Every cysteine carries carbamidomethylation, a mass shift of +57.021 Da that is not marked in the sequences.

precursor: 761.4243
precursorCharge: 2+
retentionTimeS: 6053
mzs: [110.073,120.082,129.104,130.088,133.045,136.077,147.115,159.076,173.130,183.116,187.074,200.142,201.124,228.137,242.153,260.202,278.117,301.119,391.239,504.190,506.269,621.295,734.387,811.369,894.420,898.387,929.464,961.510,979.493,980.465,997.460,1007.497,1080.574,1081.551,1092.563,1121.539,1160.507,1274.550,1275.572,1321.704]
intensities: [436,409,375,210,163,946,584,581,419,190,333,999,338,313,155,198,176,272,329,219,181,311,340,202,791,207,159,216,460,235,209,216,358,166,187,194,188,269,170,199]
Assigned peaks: y1 +K 147.115, y2 +L 260.202, y9 979.493, y10 +T 1080.574, y12 +LQ 1321.704, b2 +TV 201.124, y1-H2O 129.104, y1-NH3 130.088, y9-H2O 961.510, b2-H2O 183.116, a2 173.130, imm(F) 120.082
Best hit: TVLQTSADFIDALK - 60% / other - 40%

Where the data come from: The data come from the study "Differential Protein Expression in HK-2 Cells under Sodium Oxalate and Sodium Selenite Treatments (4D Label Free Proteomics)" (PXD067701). The origin of the sample is Homo sapiens. The sample: strain: HK-2; material: cells. The sample was digested using trypsin. Peptides were fragmented with HCD and the spectra were recorded on Q Exactive.